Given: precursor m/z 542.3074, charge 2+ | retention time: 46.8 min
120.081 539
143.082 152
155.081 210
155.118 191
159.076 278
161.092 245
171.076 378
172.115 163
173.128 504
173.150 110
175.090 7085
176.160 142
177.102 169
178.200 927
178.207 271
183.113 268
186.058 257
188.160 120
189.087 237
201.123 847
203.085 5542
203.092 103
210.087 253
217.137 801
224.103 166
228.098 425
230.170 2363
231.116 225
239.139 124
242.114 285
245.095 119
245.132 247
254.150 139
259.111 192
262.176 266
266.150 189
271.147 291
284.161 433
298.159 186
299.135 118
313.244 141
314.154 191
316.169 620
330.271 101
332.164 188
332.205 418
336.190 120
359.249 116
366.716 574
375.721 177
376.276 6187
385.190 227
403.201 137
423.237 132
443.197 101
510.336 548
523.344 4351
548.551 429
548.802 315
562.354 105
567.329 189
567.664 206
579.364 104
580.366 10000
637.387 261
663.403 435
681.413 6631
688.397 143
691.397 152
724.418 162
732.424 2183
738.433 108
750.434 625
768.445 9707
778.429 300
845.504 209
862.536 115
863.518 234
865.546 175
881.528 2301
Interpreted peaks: y1+ 376.276, y2+ 523.344, y3+ 580.366, y4+ 681.413, y5+ 768.445, y6+ 881.528, b2+ 203.085, b3+ 316.169, b4+ 403.201, y1-NH3+ 359.249, y3-H2O+ 562.354, y4-H2O+ 663.403, y4-H2O++ 332.205, y5-H2O+ 750.434, y5-H2O++ 375.721, y6-H2O+ 863.518, b3-H2O+ 298.159, b4-H2O+ 385.190, a2+ 175.090, internal TG 159.076, internal ST-CO 161.092, internal ST-H2O 171.076, internal LS-CO 173.128, internal LS-H2O 183.113, internal ST 189.087, internal LS 201.123, internal ML-CO 217.137, internal ML 245.132, internal MLS-H2O 314.154, internal MLS 332.164, imm. F 120.081, whole tag 230.170
Interpretation: AMLSTGFK[+229.1629], probability 0.99
Theoretical neutral mass: 1082.5997 Da; Precursor error: +0.5 ppm; Intensity explained: 83%; Bonds covered: 6 of 7; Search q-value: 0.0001; Measured neutral mass: 1082.600 Da

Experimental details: The sample analysed here came from Mus musculus. The sample: run type: fraction series; material: liver; genotype: Hlcs floxed; time: 24 h fasted; tmt mix: eGFP-injected control and iCre-injected Hlcs liver knockout; fraction: 4. The digestion used trypsin. Spectra were recorded on Orbitrap Fusion Lumos using HCD fragmentation.